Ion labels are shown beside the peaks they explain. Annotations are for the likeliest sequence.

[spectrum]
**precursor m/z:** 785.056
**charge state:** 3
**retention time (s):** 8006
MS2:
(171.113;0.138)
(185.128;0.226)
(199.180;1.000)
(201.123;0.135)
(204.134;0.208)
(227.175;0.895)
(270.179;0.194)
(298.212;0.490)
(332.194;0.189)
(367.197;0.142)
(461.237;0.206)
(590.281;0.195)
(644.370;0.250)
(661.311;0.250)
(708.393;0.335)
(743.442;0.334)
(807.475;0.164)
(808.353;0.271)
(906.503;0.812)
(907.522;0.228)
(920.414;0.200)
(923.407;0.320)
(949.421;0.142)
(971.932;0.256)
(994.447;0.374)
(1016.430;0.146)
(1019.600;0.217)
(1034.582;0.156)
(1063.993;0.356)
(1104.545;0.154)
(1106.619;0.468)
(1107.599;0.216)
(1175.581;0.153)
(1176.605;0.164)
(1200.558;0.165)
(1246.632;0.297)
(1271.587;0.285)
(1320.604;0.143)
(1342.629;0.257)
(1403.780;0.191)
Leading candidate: unknown

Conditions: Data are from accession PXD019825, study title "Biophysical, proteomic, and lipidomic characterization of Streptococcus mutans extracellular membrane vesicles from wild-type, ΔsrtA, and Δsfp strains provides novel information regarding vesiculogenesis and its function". Biological source: Streptococcus mutans serotype C. Bligh and Dyer protein extraction, trypsin/Lys-C digestion, nanoLC on C18 with a 260 min gradient, Q Exactive HF Orbitrap, label-free, data-dependent acquisition. Sample details: material: cytoplasmic membrane; medium: Terleckyj defined medium; genotype: srtA deletion. The peptides come from proteins digested with trypsin. These spectra were measured on Q Exactive HF.